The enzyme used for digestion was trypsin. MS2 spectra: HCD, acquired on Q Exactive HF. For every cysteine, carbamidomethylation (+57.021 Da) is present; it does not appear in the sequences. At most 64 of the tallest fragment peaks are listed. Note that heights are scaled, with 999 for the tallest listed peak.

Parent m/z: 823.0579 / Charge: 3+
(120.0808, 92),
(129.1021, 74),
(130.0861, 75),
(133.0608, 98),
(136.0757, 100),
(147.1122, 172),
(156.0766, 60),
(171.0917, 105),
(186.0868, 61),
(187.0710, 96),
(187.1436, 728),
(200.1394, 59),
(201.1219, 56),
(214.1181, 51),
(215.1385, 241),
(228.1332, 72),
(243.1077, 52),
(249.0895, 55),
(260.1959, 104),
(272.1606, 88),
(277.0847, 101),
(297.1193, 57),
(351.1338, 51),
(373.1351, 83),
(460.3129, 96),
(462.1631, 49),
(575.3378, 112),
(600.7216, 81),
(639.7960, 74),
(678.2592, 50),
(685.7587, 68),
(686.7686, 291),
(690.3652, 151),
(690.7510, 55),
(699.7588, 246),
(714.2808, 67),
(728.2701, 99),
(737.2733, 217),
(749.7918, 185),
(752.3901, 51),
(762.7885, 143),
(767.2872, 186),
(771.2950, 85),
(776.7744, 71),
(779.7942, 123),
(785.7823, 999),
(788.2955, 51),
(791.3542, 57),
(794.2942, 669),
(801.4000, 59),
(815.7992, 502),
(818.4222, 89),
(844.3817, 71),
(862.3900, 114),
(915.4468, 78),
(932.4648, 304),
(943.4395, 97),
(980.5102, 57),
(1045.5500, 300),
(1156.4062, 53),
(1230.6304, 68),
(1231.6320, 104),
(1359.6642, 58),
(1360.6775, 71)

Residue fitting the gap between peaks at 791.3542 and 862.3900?
Peak-to-peak difference 71.0358; matches alanine (A), residue mass 71.0371.

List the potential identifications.
1) TLGEGEFGAVM(+15.99)EGQLNQDDSILK 99%

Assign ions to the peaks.
imm(F): 120.0808
y1-H2O: 129.1021
y1-NH3: 130.0861
y1: 147.1122
y3 2+: 187.1436
b2: 215.1385
int GAV: 228.1332
y2: 260.1959
b3: 272.1606
int GEGE: 373.1351
y4: 460.3129
int M(+15.99)EGQ: 462.1631
y5: 575.3378
y6: 690.3652
b8: 791.3542
y7-NH3: 801.4000
y7: 818.4222
b9-H2O: 844.3817
b9: 862.3900
y8-NH3: 915.4468
y8: 932.4648
y9: 1045.5500
y11: 1230.6304
y12: 1359.6642
y12 13C: 1360.6775